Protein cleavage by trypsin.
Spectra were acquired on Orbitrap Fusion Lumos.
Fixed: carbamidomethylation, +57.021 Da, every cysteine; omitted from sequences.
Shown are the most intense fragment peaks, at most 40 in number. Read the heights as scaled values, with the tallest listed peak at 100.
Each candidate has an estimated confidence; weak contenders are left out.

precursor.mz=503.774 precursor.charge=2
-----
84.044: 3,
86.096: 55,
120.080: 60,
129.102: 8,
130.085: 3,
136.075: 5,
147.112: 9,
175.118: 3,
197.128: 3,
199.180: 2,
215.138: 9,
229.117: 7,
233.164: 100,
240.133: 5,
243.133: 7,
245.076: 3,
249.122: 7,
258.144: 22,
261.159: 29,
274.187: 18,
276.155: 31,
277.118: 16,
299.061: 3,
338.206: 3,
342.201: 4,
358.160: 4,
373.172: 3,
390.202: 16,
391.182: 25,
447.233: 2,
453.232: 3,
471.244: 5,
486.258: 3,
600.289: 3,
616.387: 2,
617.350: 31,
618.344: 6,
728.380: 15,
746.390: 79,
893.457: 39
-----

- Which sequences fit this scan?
  LFEILDEK
Reliability: high, 99%

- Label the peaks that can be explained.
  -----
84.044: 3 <imm E-H2O>,
86.096: 55 <imm L/I>,
120.080: 60 <imm F>,
129.102: 8 <y1-H2O>,
130.085: 3 <y1-NH3>,
136.075: 5 <n/a>,
147.112: 9 <y1>,
175.118: 3 <n/a>,
197.128: 3 <n/a>,
199.180: 2 <n/a>,
215.138: 9 <int. EI-CO>,
229.117: 7 <int. LD>,
233.164: 100 <a2>,
240.133: 5 <n/a>,
243.133: 7 <int. EI>,
245.076: 3 <int. DE>,
249.122: 7 <int. FE-CO>,
258.144: 22 <y2-H2O>,
261.159: 29 <b2>,
274.187: 18 <n/a>,
276.155: 31 <y2>,
277.118: 16 <int. FE>,
299.061: 3 <n/a>,
338.206: 3 <n/a>,
342.201: 4 <int. ILD>,
358.160: 4 <int. LDE>,
373.172: 3 <y3-H2O>,
390.202: 16 <b3>,
391.182: 25 <y3>,
447.233: 2 <y7++>,
453.232: 3 <n/a>,
471.244: 5 <int. EILD>,
486.258: 3 <y4-H2O>,
600.289: 3 <n/a>,
616.387: 2 <n/a>,
617.350: 31 <y5>,
618.344: 6 <n/a>,
728.380: 15 <y6-H2O>,
746.390: 79 <y6>,
893.457: 39 <y7>
-----